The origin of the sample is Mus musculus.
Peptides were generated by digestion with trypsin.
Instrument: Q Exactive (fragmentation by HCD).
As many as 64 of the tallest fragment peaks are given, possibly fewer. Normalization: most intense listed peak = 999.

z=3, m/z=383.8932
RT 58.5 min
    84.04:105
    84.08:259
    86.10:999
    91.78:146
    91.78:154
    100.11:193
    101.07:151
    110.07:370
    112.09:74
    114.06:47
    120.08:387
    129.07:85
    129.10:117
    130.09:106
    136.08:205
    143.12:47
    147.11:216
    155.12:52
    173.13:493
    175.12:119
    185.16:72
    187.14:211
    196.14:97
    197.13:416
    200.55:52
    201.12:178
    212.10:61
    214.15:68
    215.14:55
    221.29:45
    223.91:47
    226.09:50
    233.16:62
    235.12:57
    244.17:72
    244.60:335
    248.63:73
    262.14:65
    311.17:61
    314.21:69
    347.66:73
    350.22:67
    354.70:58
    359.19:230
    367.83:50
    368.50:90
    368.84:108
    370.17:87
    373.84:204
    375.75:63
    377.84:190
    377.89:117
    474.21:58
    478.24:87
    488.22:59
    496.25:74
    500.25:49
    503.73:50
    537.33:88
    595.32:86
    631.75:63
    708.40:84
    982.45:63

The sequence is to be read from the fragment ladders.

The uncharged mass of the precursor at m/z 383.8932 (3+) is 1148.658 Da.

Reading the y ions from the C-terminus, with water plus a proton (19.018) as the start:
y1 147.11: +128.09 = K
y2 262.14: +115.03 = D
y3 359.19: +97.05 = P
y4 496.25: +137.06 = H
y5 595.32: +99.07 = V
y6 708.40: +113.08 = L/I
Step from the last y ion to MH+: 441.27 = an unassigned stretch

These singly charged ions give only part of the sequence: [441.27 Da]LVHPDK. Read L as L or I.

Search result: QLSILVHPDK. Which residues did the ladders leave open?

441.27: QLSI, 441.259 by calculation
Whole peptide: calculated 1148.655 Da, measured 1148.658.

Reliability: 99%
Assigned peaks:
| m/z | ion |
|---|---|
| 86.10 | L/I immonium |
| 110.07 | H immonium |
| 84.08 | K-NH3 immonium |
| 359.19 | y_3 |
| 147.11 | y_1 |
| 101.07 | a_1 |
| 377.89 | p-H2O 3+ |
| 129.10 | y_1-H2O |
| 130.09 | y_1-NH3 |
| 84.04 | Q-NH3 immonium |
| 537.33 | b_5-H2O |
| 478.24 | y_4-H2O |
| 595.32 | y_5 |
| 708.40 | y_6 |
| 496.25 | y_4 |
| 248.63 | y_4 2+ |
| 314.21 | LSI internal |
| 214.15 | a_2 |
| 350.22 | LVH internal |
| 262.14 | y_2 |
| 311.17 | b_3-H2O |
| 354.70 | y_6 2+ |